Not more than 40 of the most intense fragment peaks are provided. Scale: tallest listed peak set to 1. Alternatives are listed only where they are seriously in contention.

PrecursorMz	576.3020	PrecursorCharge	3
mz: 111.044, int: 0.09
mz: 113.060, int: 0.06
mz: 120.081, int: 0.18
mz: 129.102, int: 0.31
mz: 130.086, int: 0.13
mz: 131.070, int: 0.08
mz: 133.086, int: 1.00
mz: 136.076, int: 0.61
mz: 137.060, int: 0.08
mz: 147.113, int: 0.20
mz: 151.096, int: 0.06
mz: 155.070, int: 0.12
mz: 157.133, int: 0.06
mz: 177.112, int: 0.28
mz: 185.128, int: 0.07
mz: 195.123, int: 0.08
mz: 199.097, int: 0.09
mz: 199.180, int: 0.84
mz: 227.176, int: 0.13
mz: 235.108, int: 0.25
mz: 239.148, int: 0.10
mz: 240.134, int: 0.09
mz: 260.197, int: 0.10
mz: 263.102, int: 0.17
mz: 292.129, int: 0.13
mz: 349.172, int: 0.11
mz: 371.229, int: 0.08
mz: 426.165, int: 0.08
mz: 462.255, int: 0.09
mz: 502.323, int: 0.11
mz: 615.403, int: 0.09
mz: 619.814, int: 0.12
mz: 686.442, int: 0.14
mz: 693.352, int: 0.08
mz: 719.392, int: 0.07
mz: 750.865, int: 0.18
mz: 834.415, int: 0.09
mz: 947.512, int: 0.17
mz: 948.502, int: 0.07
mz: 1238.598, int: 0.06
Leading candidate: LIDFYQLDKELSDK (prob. 99%)
Matched intensity: 59%
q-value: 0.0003
Species: Salmo salar
Observed mass: 1725.884 Da
Assigned peaks: 147.113 (y1); 349.172 (y3); 462.255 (y4); 719.392 (y6); 834.415 (y7); 947.512 (y8); 619.814 (y10 2+); 693.352 (y11 2+); 750.865 (y12 2+); 227.176 (b2); 129.102 (y1-H2O); 130.086 (y1-NH3); 199.180 (a2); 235.108 (internal DF-CO); 263.102 (internal DF); 292.129 (internal YQ); 371.229 (internal KEL); 426.165 (internal DFY); 120.081 (immonium F); 136.076 (immonium Y)

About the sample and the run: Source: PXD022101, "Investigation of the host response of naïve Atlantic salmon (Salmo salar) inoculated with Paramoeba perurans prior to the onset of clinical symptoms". The biological material was derived from Salmo salar. The sample: material: blood serum. The protease used was trypsin. Run on Q Exactive, fragmented with HCD.